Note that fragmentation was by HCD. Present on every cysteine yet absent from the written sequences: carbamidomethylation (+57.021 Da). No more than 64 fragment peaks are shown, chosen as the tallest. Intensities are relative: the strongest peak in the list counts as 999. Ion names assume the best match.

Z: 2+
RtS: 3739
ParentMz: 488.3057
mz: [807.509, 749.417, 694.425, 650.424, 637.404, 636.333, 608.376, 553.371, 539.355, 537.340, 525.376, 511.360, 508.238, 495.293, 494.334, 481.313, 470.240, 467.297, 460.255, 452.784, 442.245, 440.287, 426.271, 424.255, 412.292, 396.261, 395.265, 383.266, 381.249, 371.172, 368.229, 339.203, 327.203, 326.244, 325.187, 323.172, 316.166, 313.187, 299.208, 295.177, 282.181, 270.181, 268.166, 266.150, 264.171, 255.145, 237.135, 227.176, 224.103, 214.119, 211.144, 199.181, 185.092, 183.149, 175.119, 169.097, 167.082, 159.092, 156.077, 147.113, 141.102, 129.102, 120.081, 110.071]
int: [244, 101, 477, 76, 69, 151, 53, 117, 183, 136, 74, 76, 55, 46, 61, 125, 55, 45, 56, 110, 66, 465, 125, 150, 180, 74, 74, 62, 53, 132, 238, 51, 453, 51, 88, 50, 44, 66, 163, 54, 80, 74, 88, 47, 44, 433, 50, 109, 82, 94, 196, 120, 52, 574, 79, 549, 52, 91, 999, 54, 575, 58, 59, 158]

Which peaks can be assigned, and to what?
* 156.077 = y1
* 255.145 = y2
* 368.229 = y3
* 481.313 = y4
* 637.404 = y6
* 694.425 = y7
* 807.509 = y8
* 452.784 = y9++
* 169.097 = b2
* 282.181 = b3
* 339.203 = b4
* 495.293 = b6
* 608.376 = b7
* 237.135 = y2-H2O
* 264.171 = b3-H2O
* 141.102 = a2
* 467.297 = a6
* 183.149 = int PL-CO
* 199.181 = int IL-CO
* 211.144 = int PL
* 214.119 = int GGV
* 227.176 = int IL
* 268.166 = int PLG
* 270.181 = int GVI
* 325.187 = int PLGG
* 326.244 = int VIL
* 327.203 = int LGGV
* 383.266 = int GVIL
* 424.255 = int PLGGV
* 537.340 = int PLGGVI
* 110.071 = H immonium

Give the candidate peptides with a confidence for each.
APLGGVILVH - firm, 99%

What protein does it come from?
Target of Nesh-SH3 (ABI3BP, Q7Z7G0), residues 265 to 274.

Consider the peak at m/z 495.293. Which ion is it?
m/z: 495.293 | Ion: b6 | Description: the first 6 residues (APLGGV), charge 1+

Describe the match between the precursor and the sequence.
Calculated m/z: 488.3029; error: +5.7 ppm.